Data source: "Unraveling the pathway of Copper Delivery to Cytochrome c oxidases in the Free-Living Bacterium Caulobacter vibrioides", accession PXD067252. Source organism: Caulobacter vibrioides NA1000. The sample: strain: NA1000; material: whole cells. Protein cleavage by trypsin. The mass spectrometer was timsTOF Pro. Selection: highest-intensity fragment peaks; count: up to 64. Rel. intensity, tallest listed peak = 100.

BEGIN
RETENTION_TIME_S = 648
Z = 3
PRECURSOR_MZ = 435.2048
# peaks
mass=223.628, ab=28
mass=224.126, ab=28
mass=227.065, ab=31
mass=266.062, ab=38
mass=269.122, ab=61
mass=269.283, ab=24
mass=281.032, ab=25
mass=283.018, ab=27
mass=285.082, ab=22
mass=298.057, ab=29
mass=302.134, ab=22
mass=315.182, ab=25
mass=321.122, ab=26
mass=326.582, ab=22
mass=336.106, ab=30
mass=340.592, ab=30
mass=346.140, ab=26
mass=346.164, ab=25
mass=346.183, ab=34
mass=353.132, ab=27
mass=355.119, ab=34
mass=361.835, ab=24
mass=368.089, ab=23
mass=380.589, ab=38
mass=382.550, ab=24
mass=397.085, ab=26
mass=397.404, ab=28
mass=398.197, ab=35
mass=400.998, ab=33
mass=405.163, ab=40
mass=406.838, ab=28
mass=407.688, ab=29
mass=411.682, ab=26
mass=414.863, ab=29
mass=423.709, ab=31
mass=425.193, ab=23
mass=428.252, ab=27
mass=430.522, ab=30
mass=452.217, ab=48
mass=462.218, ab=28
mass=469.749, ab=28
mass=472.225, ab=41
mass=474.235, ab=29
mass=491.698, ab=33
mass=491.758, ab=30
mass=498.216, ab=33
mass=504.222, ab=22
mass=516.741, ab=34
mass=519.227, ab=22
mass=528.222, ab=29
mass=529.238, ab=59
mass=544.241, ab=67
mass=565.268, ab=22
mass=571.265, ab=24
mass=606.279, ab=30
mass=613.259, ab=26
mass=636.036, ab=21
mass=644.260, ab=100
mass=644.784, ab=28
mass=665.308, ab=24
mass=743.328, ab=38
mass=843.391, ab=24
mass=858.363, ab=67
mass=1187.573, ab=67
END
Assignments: 644.26 [b6], 544.24 [y4-NH3], 858.36 [b8], 452.22 [y8++], 743.33 [b7], 227.07 [b2-H2O], 423.71 [y7++], 223.63 [y3++]
Putative IDs:
* DERGEGVDDRR (confidence 98%)
Mods: none
Chemical formula: C49H82N20O22
Matched intensity: 20%
Taxon: Caulobacter vibrioides
Measured neutral mass: 1302.593 Da